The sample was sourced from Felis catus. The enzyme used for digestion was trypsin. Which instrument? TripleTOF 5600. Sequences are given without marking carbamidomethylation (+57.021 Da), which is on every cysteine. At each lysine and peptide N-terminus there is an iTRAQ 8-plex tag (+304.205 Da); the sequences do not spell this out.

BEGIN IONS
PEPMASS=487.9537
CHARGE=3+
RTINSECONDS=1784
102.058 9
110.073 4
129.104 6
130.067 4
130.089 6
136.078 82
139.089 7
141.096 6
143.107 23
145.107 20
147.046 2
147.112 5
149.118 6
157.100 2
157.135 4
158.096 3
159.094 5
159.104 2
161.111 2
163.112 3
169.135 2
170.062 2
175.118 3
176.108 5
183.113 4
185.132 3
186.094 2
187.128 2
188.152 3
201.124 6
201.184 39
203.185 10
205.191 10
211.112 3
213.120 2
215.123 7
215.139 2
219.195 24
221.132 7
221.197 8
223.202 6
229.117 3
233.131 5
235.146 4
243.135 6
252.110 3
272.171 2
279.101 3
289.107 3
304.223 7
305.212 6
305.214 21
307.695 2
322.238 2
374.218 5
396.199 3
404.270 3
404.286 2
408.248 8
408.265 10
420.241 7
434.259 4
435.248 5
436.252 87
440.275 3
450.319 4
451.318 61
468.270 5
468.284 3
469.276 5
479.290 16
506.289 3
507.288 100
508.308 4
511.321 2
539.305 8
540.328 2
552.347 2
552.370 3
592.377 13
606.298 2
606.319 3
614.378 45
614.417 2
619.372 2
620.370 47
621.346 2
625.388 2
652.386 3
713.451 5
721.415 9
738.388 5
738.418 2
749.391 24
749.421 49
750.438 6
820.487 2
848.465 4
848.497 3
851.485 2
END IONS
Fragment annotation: 451.318 -> y1, 614.378 -> y2, 307.695 -> y2^2+, 713.451 -> y3, 436.252 -> b1, 507.288 -> b2, 620.370 -> b3, 749.421 -> b4, 848.497 -> b5, 408.265 -> a1, 479.290 -> a2, 592.377 -> a3, 820.487 -> a5, 201.124 -> int. EV-CO, 215.139 -> int. LE-CO, 229.117 -> int. EV, 243.135 -> int. LE, 136.078 -> immonium Y, 305.212 -> whole tag
Likeliest peptide: MALEVYK (0.99)
Chemical formula: C53[13C]14H112N14[15N]2O17S
Error: -8.9 ppm
Cleavages seen: 6 of 6
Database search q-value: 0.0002
Source protein: Sushi domain-containing protein (GM2A, A0ABI7W880)
Location: 171-177
Observed mass: 1460.839 Da
Order taken from the database: none